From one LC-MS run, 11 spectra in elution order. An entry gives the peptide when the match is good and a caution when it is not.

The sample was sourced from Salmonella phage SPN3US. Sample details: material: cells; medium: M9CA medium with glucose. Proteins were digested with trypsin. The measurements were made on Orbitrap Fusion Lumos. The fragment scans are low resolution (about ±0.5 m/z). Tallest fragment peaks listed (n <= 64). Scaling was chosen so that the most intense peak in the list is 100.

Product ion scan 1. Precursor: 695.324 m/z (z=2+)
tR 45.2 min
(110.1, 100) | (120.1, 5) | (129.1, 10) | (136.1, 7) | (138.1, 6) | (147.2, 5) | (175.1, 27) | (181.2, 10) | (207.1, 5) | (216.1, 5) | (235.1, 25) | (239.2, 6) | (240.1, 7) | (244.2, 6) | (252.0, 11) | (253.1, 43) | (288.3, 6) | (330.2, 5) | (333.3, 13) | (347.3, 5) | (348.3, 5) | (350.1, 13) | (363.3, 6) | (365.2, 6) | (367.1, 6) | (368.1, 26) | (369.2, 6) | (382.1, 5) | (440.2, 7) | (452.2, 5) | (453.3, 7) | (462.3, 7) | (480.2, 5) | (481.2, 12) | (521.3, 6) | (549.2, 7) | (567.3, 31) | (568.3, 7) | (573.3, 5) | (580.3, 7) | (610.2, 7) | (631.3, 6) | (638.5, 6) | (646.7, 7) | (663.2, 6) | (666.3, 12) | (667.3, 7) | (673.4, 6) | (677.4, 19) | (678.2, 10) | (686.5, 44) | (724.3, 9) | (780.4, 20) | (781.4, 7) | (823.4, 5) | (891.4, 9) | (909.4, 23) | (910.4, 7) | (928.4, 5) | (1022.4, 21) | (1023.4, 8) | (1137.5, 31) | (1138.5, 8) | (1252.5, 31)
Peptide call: HN(+0.98)DLENVGYTAR (prob. 99%)
Formula: C58H88N18O22
Calculated mass: 1388.6321 Da
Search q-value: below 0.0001
Interpreted peaks: 175.1: y1+; 347.3: y3+; 567.3: y5+; 666.3: y6+; 780.4: y7+; 909.4: y8+; 1022.4: y9+; 1137.5: y10+; 1252.5: y11+; 253.1: b2+; 368.1: b3+; 481.2: b4+; 610.2: b5+; 724.3: b6+; 823.4: b7+; 330.2: y3-NH3+; 549.2: y5-H2O+; 891.4: y8-H2O+; 235.1: b2-H2O+; 350.1: b3-H2O+; 453.3: a4+; 686.5: parent-H2O++; 136.1: imm(Y); 369.2: b3+ M+1; 568.3: y5+ M+1; 781.4: y7+ M+1; 910.4: y8+ M+1; 1023.4: y9+ M+1; 1138.5: y10+ M+1

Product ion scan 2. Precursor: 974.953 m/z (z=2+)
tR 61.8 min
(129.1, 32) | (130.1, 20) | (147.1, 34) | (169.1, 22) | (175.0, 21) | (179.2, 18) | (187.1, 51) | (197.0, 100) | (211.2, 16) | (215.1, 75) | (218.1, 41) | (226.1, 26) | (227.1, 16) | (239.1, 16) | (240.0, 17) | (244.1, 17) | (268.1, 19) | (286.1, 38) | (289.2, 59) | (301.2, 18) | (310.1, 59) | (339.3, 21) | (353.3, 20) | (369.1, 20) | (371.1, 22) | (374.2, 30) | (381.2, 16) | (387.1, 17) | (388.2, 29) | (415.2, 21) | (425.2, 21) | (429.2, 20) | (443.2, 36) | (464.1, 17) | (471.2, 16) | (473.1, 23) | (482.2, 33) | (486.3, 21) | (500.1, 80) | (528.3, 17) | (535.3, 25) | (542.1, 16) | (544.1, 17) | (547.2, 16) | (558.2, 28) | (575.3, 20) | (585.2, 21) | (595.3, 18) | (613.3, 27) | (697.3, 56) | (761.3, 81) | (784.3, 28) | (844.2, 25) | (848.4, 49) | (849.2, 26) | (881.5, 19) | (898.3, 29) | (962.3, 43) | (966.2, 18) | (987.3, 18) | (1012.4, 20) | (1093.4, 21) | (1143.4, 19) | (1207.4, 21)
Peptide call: (+42.01)-ATIDGLENMNSPEM(+15.99)VAAK (prob. 90%)
Formula: C80H133N21O31S2
Calculated mass: 1947.8918 Da
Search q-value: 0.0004
Interpreted peaks: 147.1: y1+; 218.1: y2+; 289.2: y3+; 388.2: y4+; 535.3: y5+; 761.3: y7+; 848.4: y8+; 962.3: y9+; 1093.4: y10+; 547.2: y10++; 1207.4: y11+; 215.1: b2+; 443.2: b4+; 500.1: b5+; 613.3: b6+; 987.3: b9+; 129.1: y1-H2O+; 197.0: b2-H2O+; 310.1: b3-H2O+; 425.2: b4-H2O+; 595.3: b6-H2O+; 187.1: a2+; 415.2: a4+; 585.2: a6+; 482.2: b5-H2O+ or y9++; 849.2: y8+ M+1

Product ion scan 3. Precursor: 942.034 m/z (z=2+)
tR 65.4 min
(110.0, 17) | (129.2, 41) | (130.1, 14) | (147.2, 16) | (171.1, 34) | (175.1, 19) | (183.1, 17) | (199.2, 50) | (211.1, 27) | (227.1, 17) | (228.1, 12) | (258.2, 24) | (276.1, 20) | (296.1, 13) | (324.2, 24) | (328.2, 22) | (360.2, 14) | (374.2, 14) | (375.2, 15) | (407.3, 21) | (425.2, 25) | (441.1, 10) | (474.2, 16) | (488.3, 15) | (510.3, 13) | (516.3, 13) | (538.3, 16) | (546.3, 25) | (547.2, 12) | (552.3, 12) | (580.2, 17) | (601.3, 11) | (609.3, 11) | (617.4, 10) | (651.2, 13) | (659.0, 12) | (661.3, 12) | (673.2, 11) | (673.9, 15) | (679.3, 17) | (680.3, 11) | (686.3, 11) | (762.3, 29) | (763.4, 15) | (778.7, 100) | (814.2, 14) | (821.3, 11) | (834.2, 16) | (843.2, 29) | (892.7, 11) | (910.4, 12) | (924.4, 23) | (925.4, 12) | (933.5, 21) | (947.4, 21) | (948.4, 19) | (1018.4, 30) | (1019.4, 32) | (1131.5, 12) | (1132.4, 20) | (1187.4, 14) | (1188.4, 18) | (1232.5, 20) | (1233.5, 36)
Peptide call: VVEPLITLAK(+57.02)TDSVANR (prob. 75%); else other (prob. 25%)
Interpreted peaks: 175.1: y1+; 360.2: y3+; 546.3: y5+; 661.3: y6+; 762.3: y7+; 947.4: y8+; 474.2: y8++; 1018.4: y9+; 1131.5: y10+; 1232.5: y11+; 778.7: y14++; 843.2: y15++; 892.7: y16++; 199.2: b2+; 328.2: b3+; 425.2: b4+; 538.3: b5+; 651.2: b6+; 407.3: b4-H2O+; 171.1: a2+; 510.3: a5+; 763.4: y7+ M+1

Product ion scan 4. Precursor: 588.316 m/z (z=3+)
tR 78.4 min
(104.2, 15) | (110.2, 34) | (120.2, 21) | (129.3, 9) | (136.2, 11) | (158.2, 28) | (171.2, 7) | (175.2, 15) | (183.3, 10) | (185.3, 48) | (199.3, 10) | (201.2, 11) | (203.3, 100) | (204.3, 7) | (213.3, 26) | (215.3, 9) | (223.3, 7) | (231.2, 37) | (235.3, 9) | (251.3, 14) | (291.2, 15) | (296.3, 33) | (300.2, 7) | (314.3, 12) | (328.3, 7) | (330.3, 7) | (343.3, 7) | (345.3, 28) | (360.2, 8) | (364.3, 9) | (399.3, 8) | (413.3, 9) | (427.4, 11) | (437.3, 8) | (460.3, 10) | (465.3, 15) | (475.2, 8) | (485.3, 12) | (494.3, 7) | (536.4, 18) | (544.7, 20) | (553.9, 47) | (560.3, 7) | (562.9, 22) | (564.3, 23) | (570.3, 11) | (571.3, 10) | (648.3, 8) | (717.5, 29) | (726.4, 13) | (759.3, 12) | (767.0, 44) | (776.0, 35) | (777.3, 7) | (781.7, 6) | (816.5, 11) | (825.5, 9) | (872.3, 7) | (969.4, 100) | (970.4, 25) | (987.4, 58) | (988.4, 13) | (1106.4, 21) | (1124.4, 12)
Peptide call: MVVTLIHPIAMD(-18.01)DGLR (prob. 45%); else MVVT(-18.01)LIHPIAMDDGLR (prob. 35%); else other (prob. 20%)
Too few site-determining ions to place the modification firmly.
Interpreted peaks under the best match: 175.2: y1+; 345.3: y3+; 460.3: y4+; 759.3: y7+; 872.3: y8+; 969.4: y9+; 485.3: y9++; 553.9: y10++; 717.5: y13++; 767.0: y14++; 816.5: y15++; 231.2: b2+; 330.3: b3+; 158.2: y1-NH3+; 328.3: y3-NH3+; 413.3: b4-H2O+; 203.3: a2+; 104.2: imm(M); 110.2: imm(H); 970.4: y9+ M+1

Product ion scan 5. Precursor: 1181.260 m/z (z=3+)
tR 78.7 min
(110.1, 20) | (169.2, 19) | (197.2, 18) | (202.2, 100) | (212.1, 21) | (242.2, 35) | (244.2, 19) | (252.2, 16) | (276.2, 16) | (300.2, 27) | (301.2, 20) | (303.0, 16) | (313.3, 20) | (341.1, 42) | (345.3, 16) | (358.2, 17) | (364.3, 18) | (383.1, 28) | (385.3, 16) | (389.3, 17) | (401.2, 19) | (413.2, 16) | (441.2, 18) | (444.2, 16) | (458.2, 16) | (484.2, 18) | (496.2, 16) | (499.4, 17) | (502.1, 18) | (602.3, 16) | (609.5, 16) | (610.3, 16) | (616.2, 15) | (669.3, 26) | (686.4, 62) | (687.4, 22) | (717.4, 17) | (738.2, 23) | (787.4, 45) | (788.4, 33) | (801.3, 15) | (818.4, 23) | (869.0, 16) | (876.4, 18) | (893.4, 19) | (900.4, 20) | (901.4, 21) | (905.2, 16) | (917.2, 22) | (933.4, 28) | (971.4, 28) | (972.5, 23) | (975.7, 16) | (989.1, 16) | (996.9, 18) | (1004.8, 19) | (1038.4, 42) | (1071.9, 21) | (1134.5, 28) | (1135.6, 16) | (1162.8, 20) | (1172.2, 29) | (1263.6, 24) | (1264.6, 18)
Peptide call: SNVPGGPSTKDHDTGVSPVFAGGIEYAITPEIATR as its M+1 isotope (prob. 90%)
Formula: C155H242N42O53
Calculated mass: 3539.7532 Da
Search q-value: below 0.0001
Interpreted peaks: 276.2: y2+; 686.4: y6+; 787.4: y7+; 900.4: y8+; 971.4: y9+; 1134.5: y10+; 1263.6: y11+; 996.9: y19++; 202.2: b2+; 917.2: b19++; 669.3: y6-NH3+; 110.1: imm(H); 687.4: y6+ M+1; 1135.6: y10+ M+1; 1264.6: y11+ M+1

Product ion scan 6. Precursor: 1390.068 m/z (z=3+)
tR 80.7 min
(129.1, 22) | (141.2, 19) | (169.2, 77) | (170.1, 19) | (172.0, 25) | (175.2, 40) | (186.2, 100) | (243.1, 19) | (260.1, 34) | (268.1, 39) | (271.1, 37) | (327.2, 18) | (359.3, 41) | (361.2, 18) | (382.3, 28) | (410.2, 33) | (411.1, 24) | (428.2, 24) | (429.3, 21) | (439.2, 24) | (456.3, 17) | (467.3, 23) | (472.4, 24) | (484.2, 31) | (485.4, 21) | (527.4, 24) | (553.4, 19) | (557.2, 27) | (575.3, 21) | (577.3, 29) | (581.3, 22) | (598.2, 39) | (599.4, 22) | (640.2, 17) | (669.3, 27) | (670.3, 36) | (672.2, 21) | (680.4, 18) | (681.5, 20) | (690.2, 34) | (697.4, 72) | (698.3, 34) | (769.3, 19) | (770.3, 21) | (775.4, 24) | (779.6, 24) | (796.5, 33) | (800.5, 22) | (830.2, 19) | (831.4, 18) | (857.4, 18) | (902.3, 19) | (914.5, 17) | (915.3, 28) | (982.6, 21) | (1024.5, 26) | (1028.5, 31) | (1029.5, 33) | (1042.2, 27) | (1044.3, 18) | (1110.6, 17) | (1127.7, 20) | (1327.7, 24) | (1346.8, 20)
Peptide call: AAVK(+57.02)GNVVNLSLGFSHPVDHQLPAGITAEC(+57.02)PTQTEIVLK (prob. 30%); else (+57.02)-AAVKGNVVNLSLGFSHPVDHQLPAGITAEC(+57.02)PTQTEIVLK (prob. 5%); else other (prob. 65%)
Too few site-determining ions to place the modification firmly.
Interpreted peaks under the best match: 260.1: y2+; 359.3: y3+; 472.4: y4+; 1028.5: y9+; 1327.7: y24++; 484.2: b5+; 598.2: b6+; 697.4: b7+; 796.5: b8+; 1110.6: b11+; 129.1: y1-H2O+; 410.2: b4-NH3+; 467.3: b5-NH3+; 581.3: b6-NH3+; 680.4: b7-NH3+; 243.1: y2-NH3+ or b5++; 698.3: b7+ M+1

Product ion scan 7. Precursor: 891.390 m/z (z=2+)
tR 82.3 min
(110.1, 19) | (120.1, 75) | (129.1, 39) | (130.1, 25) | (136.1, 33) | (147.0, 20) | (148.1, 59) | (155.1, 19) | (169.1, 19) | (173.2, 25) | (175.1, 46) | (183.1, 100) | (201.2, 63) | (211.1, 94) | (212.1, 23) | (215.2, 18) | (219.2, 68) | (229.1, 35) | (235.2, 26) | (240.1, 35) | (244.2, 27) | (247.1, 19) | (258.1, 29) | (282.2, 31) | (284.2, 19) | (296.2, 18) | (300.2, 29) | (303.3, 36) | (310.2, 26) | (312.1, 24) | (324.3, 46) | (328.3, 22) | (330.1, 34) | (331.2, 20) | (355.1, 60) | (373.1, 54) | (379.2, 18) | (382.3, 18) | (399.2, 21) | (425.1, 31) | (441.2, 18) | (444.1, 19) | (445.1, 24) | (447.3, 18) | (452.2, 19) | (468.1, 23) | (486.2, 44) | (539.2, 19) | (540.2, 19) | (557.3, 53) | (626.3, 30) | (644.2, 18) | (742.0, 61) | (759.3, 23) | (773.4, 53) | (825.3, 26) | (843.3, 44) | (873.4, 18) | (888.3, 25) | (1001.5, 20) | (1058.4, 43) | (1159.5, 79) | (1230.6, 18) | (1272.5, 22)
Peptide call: (+42.01)-SQDLASQAEESFVEAE (prob. 85%); else other (prob. 15%)
Formula: C74H112N18O33
Calculated mass: 1780.7639 Da
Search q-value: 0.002
Interpreted peaks: 148.1: y1+; 219.2: y2+; 447.3: y4+; 258.1: b2+; 373.1: b3+; 486.2: b4+; 557.3: b5+; 644.2: b6+; 843.3: b8+; 240.1: b2-H2O+; 355.1: b3-H2O+; 468.1: b4-H2O+; 539.2: b5-H2O+; 626.3: b6-H2O+; 120.1: imm(F)

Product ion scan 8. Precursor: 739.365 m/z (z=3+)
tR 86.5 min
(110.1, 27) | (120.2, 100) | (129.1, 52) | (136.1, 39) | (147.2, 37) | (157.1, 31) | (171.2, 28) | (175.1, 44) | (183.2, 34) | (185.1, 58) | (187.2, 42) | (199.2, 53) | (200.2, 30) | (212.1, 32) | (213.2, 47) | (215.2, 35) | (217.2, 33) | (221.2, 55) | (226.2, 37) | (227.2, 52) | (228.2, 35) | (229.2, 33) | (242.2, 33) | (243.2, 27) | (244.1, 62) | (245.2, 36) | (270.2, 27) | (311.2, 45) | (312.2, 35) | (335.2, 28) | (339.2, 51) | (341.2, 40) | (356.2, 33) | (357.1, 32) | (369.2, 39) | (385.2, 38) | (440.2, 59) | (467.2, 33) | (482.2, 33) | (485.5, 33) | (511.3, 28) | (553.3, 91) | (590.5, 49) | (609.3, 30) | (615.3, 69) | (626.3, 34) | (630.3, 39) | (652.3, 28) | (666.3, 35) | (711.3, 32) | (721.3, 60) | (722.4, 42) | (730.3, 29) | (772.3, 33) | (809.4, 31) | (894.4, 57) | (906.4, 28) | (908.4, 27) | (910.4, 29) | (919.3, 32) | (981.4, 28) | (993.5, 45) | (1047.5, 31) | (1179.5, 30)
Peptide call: FPNVYGIDMPTAN(+0.98)ELIAHGR (prob. 95%)
Formula: C99H150N26O30S
Calculated mass: 2215.0732 Da
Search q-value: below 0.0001
Interpreted peaks: 175.1: y1+; 369.2: y3+; 440.2: y4+; 553.3: y5+; 666.3: y6+; 910.4: y8+; 981.4: y9+; 1179.5: y11+; 590.5: y11++; 906.4: b8+; 711.3: b13++; 157.1: y1-H2O+; 217.2: a2+; 110.1: imm(H); 120.2: imm(F); 136.1: imm(Y)

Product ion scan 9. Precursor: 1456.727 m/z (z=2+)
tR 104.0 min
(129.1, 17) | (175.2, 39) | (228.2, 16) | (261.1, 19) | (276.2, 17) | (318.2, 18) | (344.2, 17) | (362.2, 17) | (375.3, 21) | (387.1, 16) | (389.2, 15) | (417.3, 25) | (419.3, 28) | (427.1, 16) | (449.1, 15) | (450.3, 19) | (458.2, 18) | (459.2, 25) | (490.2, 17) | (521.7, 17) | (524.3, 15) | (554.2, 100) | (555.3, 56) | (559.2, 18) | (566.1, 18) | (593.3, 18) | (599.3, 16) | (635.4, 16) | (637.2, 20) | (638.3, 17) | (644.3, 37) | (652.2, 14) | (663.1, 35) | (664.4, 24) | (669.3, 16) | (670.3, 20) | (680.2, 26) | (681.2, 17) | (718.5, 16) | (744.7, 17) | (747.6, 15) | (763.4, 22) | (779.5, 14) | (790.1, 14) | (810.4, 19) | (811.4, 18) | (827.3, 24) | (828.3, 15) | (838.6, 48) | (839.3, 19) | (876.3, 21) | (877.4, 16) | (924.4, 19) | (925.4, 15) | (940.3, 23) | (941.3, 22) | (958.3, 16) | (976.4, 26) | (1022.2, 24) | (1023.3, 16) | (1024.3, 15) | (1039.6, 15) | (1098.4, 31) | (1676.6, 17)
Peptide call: FLNFTGM(+15.99)LVPVPPGFNTYVMDHIER as its M+2 isotope (prob. 90%); else FLNFTGMLVPVPPGFNTYVM(+15.99)DHIER as its M+2 isotope (prob. 5%)
Too few site-determining ions to place the modification firmly.
Formula: C135H200N32O36S2
Calculated mass: 2909.4244 Da
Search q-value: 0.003
Interpreted peaks under the best match: 175.2: y1+; 417.3: y3+; 554.2: y4+; 669.3: y5+; 790.1: y13++; 838.6: y14++; 261.1: b2+; 375.3: b3+; 680.2: b6+; 827.3: b7+; 940.3: b8+; 1039.6: b9+; 663.1: b6-NH3+; 810.4: b7-NH3+; 652.2: a6+ or y5-NH3+; 828.3: b7+ M+1

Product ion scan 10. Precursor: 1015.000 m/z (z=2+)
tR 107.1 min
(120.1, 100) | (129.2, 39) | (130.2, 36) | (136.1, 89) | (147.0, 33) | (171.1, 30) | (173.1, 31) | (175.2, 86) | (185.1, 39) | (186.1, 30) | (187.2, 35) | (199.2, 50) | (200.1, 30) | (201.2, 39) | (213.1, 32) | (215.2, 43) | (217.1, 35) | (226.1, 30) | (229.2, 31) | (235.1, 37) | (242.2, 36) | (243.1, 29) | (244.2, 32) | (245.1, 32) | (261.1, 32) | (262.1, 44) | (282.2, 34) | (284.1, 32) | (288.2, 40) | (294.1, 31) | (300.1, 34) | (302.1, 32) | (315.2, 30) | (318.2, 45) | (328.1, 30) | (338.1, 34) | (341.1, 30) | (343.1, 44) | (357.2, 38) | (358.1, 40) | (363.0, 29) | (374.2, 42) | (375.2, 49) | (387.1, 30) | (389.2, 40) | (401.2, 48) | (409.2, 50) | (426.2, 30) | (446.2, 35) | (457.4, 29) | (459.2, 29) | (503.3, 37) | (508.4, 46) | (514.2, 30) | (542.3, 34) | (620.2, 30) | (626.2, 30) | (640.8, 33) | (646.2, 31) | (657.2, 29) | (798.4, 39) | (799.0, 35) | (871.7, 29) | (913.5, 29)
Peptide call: FSTALNGFYNYLEVFSR as its M+1 isotope (prob. 90%)
Formula: C96H134N22O27
Calculated mass: 2026.9789 Da
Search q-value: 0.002
Interpreted peaks: 175.2: y1+; 262.1: y2+; 409.2: y3+; 508.4: y4+; 913.5: y7+; 514.2: y8++; 235.1: b2+; 620.2: y5-NH3+; 217.1: b2-H2O+; 318.2: b3-H2O+; 389.2: b4-H2O+; 136.1: imm(Y)

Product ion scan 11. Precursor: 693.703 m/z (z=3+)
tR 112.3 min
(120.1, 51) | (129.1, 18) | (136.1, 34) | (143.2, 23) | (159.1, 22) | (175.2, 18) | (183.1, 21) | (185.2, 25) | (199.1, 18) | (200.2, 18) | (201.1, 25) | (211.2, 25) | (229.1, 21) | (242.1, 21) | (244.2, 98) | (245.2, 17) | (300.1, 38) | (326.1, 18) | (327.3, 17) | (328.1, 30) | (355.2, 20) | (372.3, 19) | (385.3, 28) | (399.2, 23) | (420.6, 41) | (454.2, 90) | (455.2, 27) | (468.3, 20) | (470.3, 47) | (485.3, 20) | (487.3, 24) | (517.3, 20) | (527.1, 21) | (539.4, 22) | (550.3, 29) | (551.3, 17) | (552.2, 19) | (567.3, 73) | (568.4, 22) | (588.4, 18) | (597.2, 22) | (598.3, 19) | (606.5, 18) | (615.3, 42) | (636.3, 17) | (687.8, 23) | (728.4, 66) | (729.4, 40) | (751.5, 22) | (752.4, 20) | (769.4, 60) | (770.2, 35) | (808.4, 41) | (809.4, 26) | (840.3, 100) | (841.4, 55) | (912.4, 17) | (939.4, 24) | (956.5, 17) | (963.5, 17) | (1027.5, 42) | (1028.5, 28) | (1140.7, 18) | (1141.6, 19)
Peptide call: (+26.02)-IADQISDAVLDAILQQDPK (prob. 60%); else other (prob. 40%)
Interpreted peaks: 244.2: y2+; 487.3: y4+; 615.3: y5+; 728.4: y6+; 841.4: y7+; 912.4: y8+; 1027.5: y9+; 1140.7: y10+; 211.2: b2+; 326.1: b3+; 454.2: b4+; 567.3: b5+; 769.4: b7+; 840.3: b8+; 939.4: b9+; 470.3: b9++; 527.1: b10++; 597.2: y5-H2O+; 636.3: b6-H2O+; 183.1: a2+; 687.8: parent-H2O+++; 455.2: b4+ M+1; 568.4: b5+ M+1; 729.4: y6+ M+1; 770.2: b7+ M+1; 1028.5: y9+ M+1